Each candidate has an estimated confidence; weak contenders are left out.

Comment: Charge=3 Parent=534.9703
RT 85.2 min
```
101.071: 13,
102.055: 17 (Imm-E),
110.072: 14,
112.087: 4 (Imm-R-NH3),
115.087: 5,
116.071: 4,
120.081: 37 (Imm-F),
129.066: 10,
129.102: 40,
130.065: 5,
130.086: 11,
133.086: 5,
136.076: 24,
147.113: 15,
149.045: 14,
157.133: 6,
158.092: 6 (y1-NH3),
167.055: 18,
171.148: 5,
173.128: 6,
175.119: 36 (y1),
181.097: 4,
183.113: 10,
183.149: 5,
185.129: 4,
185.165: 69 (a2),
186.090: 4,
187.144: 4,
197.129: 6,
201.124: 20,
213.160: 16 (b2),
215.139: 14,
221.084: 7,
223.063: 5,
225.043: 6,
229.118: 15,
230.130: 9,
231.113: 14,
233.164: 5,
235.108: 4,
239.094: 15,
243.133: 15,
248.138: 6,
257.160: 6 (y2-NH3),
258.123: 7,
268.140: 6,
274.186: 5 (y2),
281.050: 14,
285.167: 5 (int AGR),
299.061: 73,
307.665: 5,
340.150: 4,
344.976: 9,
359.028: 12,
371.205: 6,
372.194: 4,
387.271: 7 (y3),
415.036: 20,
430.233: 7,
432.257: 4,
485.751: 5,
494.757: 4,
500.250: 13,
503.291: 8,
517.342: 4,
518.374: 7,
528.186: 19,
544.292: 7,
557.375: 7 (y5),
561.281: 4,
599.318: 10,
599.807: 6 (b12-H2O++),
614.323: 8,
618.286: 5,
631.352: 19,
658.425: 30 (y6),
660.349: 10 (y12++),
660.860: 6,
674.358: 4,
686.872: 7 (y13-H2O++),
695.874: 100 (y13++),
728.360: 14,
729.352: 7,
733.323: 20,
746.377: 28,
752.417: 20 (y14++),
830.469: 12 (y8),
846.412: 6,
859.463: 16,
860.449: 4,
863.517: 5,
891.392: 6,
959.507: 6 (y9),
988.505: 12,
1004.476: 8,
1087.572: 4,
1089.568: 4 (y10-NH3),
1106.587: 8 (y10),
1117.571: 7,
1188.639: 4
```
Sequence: VIAGRFEGDTGLIVR - 0.99
Precursor error: +0.1 ppm
Matched intensity: 34%
Source protein: Transcription elongation factor SPT5 (SUPT5H, O00267)
Protein positions: 480-494
Taxon: Homo sapiens
Neutral mass: 1601.889 Da
Order not fixed by the main ion series: G4-R5, G8-D9, G11-L12

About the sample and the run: Organism(s): Homo sapiens. Experimental condition: material: peripheral blood mononuclear cells; treatment: untreated control; extract: nuclear proteins; method: Q Exactive LC-MS/MS. Cleavage enzyme: trypsin. Fragmentation | HCD.